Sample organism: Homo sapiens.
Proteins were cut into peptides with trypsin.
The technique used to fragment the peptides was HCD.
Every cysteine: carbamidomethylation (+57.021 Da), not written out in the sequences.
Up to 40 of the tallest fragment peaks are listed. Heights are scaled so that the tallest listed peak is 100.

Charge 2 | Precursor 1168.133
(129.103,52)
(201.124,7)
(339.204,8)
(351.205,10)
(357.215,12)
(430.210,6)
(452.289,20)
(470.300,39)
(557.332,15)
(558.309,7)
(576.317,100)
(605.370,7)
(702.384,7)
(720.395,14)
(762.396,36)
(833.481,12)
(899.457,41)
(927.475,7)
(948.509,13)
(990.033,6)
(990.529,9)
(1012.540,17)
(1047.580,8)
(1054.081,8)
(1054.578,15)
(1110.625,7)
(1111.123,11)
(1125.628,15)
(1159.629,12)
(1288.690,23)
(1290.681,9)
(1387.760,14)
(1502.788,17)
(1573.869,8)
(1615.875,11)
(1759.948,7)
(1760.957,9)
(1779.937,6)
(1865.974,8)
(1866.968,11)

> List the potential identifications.
DLKLSYLDVYLIHWPQGFK, confident, 99%

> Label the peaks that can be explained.
129.10 y1-H2O+
201.12 a2+
339.20 b3-H2O+
351.21 y3+
357.22 b3+
430.21 internal-PQGF
452.29 b4-H2O+
470.30 b4+
557.33 b5+
576.32 y5+
702.38 b6-H2O+
720.40 b6+
762.40 y6+
833.48 b7+
899.46 y7+
948.51 b8+
990.03 y16++
990.53 y16++ isotope
1012.54 y8+
1047.58 b9+
1054.08 y17++
1054.58 y17++ isotope
1110.63 y18++
1111.12 y18++ isotope
1125.63 y9+
1159.63 precursor-NH3++
1288.69 y10+
1387.76 y11+
1502.79 y12+
1573.87 b13+
1615.88 y13+
1759.95 b14+
1760.96 b14+ isotope
1865.97 y15+
1866.97 y15+ isotope

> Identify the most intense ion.
It is y5+ at m/z 576.317: the last 5 residues (PQGFK), charge 1+.

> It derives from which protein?
Aldo-keto reductase family 1 member B10 (AKR1B10, O60218), residues 99 to 117 (other genes whose proteins hold it: 1).

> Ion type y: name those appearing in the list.
y3, y5, y6, y7, y8, y9, y10, y11, y12, y13, y15, y16, y17 and y18.

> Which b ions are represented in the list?
b3, b4, b5, b6, b7, b8, b9, b13 and b14.